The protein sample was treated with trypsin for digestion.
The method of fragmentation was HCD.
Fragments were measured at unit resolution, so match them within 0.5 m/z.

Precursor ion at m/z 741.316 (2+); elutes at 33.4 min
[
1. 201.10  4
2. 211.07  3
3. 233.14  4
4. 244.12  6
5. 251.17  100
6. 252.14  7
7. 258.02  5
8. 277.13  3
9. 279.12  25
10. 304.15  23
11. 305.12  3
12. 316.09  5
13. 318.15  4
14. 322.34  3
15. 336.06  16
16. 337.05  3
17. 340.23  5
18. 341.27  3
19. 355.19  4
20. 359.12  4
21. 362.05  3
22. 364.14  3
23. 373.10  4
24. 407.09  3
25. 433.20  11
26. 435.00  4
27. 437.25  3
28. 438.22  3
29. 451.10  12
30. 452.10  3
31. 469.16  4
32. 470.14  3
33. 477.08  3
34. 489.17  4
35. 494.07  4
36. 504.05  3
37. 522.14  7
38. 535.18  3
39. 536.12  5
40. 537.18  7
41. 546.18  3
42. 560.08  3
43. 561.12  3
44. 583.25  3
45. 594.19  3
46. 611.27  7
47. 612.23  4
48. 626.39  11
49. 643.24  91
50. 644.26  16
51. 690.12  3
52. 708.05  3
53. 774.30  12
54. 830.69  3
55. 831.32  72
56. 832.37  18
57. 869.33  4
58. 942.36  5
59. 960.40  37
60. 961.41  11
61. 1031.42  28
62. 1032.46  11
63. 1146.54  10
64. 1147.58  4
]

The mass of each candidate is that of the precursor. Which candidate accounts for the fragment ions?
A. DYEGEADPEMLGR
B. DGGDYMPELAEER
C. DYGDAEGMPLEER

DYGDAEGMPLEER (C).

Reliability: 99%
Fragment annotation:
- a2, 251.17
- b2, 279.12
- y2, 304.15
- b3-18, 318.15
- b3, 336.06
- y3, 433.20
- b4, 451.10
- b4 isotope, 452.10
- a5, 494.07
- b5-18, 504.05
- b5, 522.14
- y4, 546.18
- y5, 643.24
- y5 isotope, 644.26
- b7-18, 690.12
- y6, 774.30
- y7, 831.32
- y7 isotope, 832.37
- y8-18, 942.36
- y8, 960.40
- y8 isotope, 961.41
- y9, 1031.42
- y9 isotope, 1032.46
- y10, 1146.54
- y10 isotope, 1147.58